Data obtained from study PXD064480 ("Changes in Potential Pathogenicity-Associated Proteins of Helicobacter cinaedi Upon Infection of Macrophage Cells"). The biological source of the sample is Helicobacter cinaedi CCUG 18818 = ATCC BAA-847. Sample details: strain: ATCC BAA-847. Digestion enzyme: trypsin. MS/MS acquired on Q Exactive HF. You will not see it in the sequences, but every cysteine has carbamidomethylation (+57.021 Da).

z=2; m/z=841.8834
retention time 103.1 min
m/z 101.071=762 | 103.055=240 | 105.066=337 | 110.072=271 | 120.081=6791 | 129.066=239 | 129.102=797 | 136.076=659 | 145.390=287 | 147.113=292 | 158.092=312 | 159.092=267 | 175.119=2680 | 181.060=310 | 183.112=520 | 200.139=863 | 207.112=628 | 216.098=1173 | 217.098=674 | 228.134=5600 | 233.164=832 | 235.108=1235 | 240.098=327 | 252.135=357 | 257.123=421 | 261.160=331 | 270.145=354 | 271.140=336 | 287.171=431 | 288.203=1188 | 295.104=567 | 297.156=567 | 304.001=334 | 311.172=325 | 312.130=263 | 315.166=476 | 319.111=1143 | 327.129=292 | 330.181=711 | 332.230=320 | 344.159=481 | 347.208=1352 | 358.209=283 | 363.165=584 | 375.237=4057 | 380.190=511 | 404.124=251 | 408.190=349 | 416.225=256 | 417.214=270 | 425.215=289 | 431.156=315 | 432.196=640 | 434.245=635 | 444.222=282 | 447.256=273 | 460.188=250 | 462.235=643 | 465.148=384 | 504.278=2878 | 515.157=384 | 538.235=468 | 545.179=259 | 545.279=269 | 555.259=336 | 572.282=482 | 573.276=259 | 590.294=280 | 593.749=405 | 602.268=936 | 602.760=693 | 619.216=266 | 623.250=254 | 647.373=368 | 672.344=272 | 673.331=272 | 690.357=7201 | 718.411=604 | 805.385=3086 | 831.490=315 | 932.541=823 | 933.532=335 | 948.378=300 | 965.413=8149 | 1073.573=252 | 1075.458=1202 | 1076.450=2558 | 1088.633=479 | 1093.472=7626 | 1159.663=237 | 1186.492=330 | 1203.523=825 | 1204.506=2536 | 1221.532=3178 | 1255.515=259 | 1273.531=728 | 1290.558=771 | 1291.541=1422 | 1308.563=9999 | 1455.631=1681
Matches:
  GGLFSQQCDWESLR	99%
Modifications: only the fixed ones; Chemical formula: C72H107N21O24S; Precursor mass error: +0.2 ppm; Share of listed intensity explained: 79%; Cleavages seen: 11 of 13; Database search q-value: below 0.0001; Measured neutral mass: 1681.752 Da; Stretches of unproven order: G1-L3
Assigned peaks: 101.071 = Imm-Q | 120.081 = Imm-F | 158.092 = y1-NH3 | 159.092 = Imm-W | 175.119 = y1 | 200.139 = a3 | 207.112 = int. FS-CO | 216.098 = int. SQ | 217.098 = int. FS-H2O | 228.134 = b3 | 233.164 = int. LF-CO | 235.108 = int. FS | 257.123 = int. QQ | 261.160 = int. LF | 288.203 = y2 | 344.159 = int. SQQ | 358.209 = y3-NH3 | 363.165 = int. FSQ | 375.237 = y3 | 404.124 = int. QCD | 431.156 = int. DWE | 444.222 = b5-H2O | 462.235 = b5 | 504.278 = y4 | 538.235 = y8-H2O^2 | 572.282 = b6-H2O | 590.294 = b6 | 602.268 = y9-H2O^2 | 602.760 = y9-NH3^2 | 672.344 = y5-H2O | 673.331 = y5-NH3 | 690.357 = y5 | 805.385 = y6 | 965.413 = y7 | 1075.458 = y8-H2O | 1076.450 = y8-NH3 | 1093.472 = y8 | 1203.523 = y9-H2O | 1204.506 = y9-NH3 | 1221.532 = y9 | 1290.558 = y10-H2O | 1291.541 = y10-NH3 | 1308.563 = y10 | 1455.631 = y11